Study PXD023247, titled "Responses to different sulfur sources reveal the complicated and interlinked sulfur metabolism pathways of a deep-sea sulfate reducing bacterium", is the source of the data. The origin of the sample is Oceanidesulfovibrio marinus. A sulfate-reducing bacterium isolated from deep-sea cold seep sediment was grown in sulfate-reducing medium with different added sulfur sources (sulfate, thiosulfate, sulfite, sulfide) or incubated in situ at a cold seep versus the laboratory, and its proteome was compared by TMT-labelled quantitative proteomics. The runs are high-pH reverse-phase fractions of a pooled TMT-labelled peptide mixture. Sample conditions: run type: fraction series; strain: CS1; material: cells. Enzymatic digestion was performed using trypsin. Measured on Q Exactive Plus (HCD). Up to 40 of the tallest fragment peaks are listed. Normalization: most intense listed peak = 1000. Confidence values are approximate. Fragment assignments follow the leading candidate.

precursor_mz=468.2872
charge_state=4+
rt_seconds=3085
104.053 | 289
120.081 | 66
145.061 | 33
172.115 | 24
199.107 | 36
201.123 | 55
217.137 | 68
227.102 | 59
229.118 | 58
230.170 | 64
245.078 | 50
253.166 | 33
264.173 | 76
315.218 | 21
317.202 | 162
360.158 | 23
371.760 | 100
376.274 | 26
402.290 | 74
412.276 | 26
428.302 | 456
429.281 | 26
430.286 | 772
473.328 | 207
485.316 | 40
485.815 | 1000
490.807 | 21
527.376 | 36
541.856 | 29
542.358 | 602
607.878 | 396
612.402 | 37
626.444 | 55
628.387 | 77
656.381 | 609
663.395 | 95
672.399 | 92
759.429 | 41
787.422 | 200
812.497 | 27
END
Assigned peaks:
y1 +K(+229.16) 376.274
y2 +P 473.328
y3++ +R 315.218
y4++ +L 371.760
y5++ +I 428.302
y6++ +D 485.815
y7++ +I 542.358
y8++ +M 607.878
y9++ +E 672.399
b1 +(+229.16)-S 317.202
b2 +L 430.286
b4 +PE 656.381
b5 +M 787.422
y3-NH3 612.402
y9-H2O++ 663.395
b2-H2O 412.276
a2 402.290
a4 628.387
a5 759.429
int PE-CO 199.107
int ID-CO 201.123
int PE 227.102
int ID 229.118
int MID 360.158
immonium M 104.053
intact tag 230.170
Sequence: (+229.16)-SLPEMIDILRPK(+229.16) (firm, 99%)
Bond coverage: 11 of 11
Precursor neutral mass: 1869.120 Da
Peptide ends: one end was not made by the enzyme
Residues whose order the peaks leave open: none